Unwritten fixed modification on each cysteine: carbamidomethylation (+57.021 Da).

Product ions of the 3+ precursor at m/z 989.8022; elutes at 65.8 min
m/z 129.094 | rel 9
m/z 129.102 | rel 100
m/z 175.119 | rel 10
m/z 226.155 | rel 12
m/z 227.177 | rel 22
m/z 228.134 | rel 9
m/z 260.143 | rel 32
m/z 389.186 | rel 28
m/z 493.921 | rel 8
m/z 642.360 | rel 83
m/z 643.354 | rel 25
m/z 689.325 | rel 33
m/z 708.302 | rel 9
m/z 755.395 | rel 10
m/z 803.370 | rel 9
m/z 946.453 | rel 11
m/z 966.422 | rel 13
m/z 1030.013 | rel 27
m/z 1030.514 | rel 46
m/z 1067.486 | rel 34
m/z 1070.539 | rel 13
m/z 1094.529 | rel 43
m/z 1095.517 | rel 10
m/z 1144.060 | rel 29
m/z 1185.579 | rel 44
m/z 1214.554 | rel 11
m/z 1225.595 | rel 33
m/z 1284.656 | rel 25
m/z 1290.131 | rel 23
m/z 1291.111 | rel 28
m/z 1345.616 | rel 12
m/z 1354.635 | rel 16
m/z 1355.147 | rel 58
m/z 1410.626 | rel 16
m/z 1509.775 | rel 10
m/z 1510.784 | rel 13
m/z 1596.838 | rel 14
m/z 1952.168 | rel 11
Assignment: MKEEYVEGEFESPKVDEEAVPEQLR 0.99
Precursor mass error: -0.3 ppm
Intensity explained: 57%
Organism: Solanum lycopersicum
Measured neutral mass: 2966.385 Da
Order not shown by the fragments: M1-K2, E9-E11, P13-K14, E17-V20, P21-L24
Peak annotations: {"175.119": "y(1)", "226.155": "int PK", "260.143": "b(2)", "389.186": "b(3)", "642.360": "y(5)", "755.395": "y(13)^2+", "966.422": "b(8)", "1030.013": "y(18)^2+", "1030.514": "y(18)^2+ iso1", "1070.539": "y(9)", "1094.529": "y(19)^2+", "1144.060": "y(20)^2+", "1185.579": "y(10)", "1225.595": "y(21)^2+", "1284.656": "y(11)", "1290.131": "y(22)^2+", "1345.616": "y(23)-18^2+", "1354.635": "y(23)^2+", "1509.775": "y(13)", "1510.784": "y(13) iso1", "1596.838": "y(14)"}

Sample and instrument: Organism(s): Solanum lycopersicum. The peptides result from digestion with trypsin. The peptides were measured on Q Exactive.